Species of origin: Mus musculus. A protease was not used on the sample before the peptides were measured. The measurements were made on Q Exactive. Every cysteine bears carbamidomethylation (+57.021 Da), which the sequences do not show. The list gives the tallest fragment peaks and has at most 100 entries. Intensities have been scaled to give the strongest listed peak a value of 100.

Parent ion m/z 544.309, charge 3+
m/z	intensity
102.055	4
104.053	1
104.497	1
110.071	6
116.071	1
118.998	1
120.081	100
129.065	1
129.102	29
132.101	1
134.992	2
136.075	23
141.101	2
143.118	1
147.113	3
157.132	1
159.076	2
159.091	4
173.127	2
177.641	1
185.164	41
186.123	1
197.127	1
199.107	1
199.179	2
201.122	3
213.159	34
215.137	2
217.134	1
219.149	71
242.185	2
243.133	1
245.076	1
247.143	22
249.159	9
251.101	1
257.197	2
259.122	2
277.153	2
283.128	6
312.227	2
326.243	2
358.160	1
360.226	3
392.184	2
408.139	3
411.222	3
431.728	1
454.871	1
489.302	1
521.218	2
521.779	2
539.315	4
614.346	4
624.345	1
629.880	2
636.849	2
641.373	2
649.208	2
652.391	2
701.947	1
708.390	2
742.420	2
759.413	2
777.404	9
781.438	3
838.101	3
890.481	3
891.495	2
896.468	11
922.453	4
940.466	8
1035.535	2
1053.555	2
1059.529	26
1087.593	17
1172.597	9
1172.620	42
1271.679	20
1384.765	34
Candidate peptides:
#1 FVLVLYDEIKKYT | secure
Mods: none; Molecular formula: C80H123N15O21; Calculated monoisotopic mass: 1629.9018 Da; Backbone bonds with an ion: 10 of 12; Taxon: Mus musculus; Neutral mass: 1629.905 Da; Stretches of unproven order: E8-I9, Y12-T13
Identified fragments: y1-H2O = 102.055; imm(F) = 120.081; imm(Y) = 136.075; int(VL-CO) = 185.164; int(VL) = 213.159; int(EI-CO) = 215.137; a2 = 219.149; int(IK) = 242.185; int(EI) = 243.133; int(DE) = 245.076; b2 = 247.143; int(LY-CO) = 249.159; int(KK) = 257.197; int(LY) = 277.153; y2 = 283.128; int(VLV) = 312.227; int(LVL) = 326.243; int(DEI) = 358.160; b3 = 360.226; int(YDE) = 408.139; y3 = 411.222; int(LVLY) = 489.302; int(LYDE) = 521.218; y4 = 539.315; y12++ = 742.420; y6 = 781.438; y7 = 896.468; y8 = 1059.529; y9 = 1172.620; y10 = 1271.679; y11 = 1384.765